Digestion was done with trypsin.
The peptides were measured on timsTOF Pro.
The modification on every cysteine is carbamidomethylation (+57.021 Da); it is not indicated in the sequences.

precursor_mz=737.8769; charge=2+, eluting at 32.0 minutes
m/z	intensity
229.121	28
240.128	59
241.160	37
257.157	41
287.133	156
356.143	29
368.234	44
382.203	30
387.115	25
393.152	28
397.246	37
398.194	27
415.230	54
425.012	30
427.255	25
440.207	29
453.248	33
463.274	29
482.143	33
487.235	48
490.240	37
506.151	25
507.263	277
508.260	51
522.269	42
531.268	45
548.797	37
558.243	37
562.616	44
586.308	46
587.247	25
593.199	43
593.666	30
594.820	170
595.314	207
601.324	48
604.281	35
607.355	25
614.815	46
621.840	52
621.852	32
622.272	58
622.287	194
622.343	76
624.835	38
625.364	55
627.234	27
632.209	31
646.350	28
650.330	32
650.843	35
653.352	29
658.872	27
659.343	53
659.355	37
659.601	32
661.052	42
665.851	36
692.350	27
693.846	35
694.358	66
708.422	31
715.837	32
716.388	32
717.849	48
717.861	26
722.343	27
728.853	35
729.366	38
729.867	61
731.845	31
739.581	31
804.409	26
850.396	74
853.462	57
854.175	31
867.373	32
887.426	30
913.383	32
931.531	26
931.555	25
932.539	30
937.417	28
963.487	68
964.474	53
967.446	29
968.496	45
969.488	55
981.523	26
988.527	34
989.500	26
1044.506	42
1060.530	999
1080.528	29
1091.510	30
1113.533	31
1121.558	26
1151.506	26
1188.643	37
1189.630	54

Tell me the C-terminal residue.
Arginine [R].

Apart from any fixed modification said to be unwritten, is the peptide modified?
No modification to report.

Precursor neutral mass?
1473.739 Da, obtained as 2 × (m/z − 1.00728).

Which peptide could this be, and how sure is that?
SAQKPLLDDGQFR (prob. 99%)

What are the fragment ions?
257.157 int(QK) | 287.133 b3 | 398.194 b4-NH3 | 415.230 b4 | 490.240 y4-NH3 | 507.263 y4 | 522.269 y9-NH3++ | 586.308 y10-NH3++ | 594.820 y10++ | 604.281 y5-H2O | 607.355 b6-H2O | 622.287 y5 | 625.364 b6 | 650.330 y11-NH3++ | 694.358 y12++ | 729.366 prec-NH3++ | 729.867 prec-NH3++ isotope | 850.396 y7 | 853.462 b8 | 963.487 y8 | 968.496 b9 | 1060.530 y9 | 1188.643 y10

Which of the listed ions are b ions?
b3, b4, b6, b8 and b9.

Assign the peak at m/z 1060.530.
The peak at m/z 1060.530 is the ion y9, which here means the last 9 residues (PLLDDGQFR), charge 1+.